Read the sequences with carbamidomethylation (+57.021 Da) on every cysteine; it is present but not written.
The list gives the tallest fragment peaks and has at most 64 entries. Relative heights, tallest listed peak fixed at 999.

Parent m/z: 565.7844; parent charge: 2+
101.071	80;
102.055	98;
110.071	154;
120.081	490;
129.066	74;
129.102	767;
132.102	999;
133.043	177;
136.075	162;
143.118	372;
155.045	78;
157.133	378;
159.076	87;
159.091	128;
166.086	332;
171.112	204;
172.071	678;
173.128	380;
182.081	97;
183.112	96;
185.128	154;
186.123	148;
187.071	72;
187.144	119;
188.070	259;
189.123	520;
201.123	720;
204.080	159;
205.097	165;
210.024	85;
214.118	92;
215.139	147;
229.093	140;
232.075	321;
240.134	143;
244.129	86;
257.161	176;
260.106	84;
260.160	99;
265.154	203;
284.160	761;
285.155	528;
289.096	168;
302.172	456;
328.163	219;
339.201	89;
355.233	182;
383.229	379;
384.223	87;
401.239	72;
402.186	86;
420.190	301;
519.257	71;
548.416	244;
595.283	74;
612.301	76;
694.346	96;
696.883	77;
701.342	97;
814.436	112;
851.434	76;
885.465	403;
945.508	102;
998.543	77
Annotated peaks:
y1+	132.102
y2+	189.123
y3+	260.160
y4+	420.190
y5+	519.257
b2+	172.071
b3+	285.155
b4+	384.223
y2-H2O+	171.112
b2-NH3+	155.045
b6-NH3+	595.283
b7-NH3+	694.346
a3+	257.161
int CAG	289.096
int VNN	328.163
imm. C(cam)	133.043
Putative IDs:
- GNIVNNVCAGL [0.99]
Modified residues: only the fixed ones; Molecular formula: C46H79N15O16S; Monoisotopic mass: 1129.5550 Da; Share of listed intensity explained: 31%; Backbone bonds with an ion: 8 of 10; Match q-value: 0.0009; Organism: Homo sapiens; Precursor neutral mass: 1129.554 Da

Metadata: In terms of species, the sample is from Homo sapiens. Sample conditions: material: prefrontal cortex, sarkosyl-insoluble filament extract; clinical group: FTLD-TDP type C; extract: sarkosyl-insoluble, chymotrypsin digest; fraction: 2. The sample was digested using chymotrypsin. Peptides were fragmented with HCD and the spectra were recorded on Q Exactive Plus.